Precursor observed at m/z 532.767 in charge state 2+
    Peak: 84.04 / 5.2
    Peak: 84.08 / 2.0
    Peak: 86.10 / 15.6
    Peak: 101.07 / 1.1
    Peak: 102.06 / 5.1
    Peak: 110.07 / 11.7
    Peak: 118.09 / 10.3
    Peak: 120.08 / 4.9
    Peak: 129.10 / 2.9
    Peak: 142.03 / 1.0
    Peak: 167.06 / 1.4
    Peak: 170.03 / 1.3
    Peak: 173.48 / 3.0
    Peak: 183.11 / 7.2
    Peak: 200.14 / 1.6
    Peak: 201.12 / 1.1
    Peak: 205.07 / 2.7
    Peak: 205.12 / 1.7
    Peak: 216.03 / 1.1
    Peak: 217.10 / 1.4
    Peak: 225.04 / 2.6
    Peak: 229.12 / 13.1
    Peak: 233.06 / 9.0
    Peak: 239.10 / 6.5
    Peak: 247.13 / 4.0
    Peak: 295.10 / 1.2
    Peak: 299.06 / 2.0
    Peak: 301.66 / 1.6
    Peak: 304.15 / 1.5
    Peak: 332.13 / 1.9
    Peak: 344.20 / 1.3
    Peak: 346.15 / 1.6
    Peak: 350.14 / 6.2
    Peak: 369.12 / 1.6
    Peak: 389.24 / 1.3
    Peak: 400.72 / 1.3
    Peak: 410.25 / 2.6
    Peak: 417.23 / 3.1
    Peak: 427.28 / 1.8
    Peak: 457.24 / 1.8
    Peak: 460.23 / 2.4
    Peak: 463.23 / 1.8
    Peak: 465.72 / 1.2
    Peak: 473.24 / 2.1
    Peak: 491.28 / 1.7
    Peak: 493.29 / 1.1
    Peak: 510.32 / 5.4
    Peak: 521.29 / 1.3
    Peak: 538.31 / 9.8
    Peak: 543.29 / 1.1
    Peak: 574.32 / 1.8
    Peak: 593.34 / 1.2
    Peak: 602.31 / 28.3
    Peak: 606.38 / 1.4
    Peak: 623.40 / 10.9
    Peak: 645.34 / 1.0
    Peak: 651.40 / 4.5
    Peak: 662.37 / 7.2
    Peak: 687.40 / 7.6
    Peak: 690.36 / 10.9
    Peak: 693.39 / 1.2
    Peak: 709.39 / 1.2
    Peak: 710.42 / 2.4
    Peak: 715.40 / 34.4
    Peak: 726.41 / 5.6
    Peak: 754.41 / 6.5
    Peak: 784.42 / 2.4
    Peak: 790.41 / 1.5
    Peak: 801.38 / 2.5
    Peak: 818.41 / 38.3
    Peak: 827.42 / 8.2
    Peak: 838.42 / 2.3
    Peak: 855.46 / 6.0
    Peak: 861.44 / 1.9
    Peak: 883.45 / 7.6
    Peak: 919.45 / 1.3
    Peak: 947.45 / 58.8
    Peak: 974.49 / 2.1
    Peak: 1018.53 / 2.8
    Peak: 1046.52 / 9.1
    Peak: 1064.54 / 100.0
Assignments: immonium E-H2O = 84.04, immonium L/I = 86.10, immonium Q = 101.07, immonium E = 102.06, y1+ = 118.09, int CE-CO = 205.07, int IC = 217.10, y2-H2O+ = 229.12, int CE = 233.06, y2+ = 247.13, b5++ = 301.66, b2+ = 304.15, y3-H2O+ = 332.13, int ICE = 346.15, y3+ = 350.14, a3+ = 389.24, b4-CH4SO+ = 410.25, b3+ = 417.23, y4+ = 463.23, b8-NH3++ = 465.72, b5-CH4SO+ = 538.31, a5+ = 574.32, b5+ = 602.31, b6-CH4SO+ = 651.40, a6+ = 687.40, b6+ = 715.40, b7-CH4SO+ = 754.41, a7+ = 790.41, b7-NH3+ = 801.38, b7+ = 818.41, b8-CH4SO+ = 883.45, a8+ = 919.45, b8+ = 947.45
Call: RM[Oxidation]IGQICEV (very high)
PTMs: oxidation on M2
Calculated mass: 1063.5154 Da
Intensity explained: 54%
Source protein: Tuberin (TSC2, P49815)
Protein positions: 59-67
Organism: Homo sapiens
Measured neutral mass: 1063.519 Da
Order taken from the database: R1-M2, G4-Q5

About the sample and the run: Taxonomy: Homo sapiens. Sample details: run type: fraction series; strain: SK-N-MC expressing HLA-A*02:01; material: cells; health: Ewing sarcoma; treatment: untreated; extract: HLA class I peptides (bb7.2 immunoprecipitation); fraction: 2. Keep in mind that nobody digested this sample with a protease before measuring it. What were the spectra measured on? Orbitrap Fusion.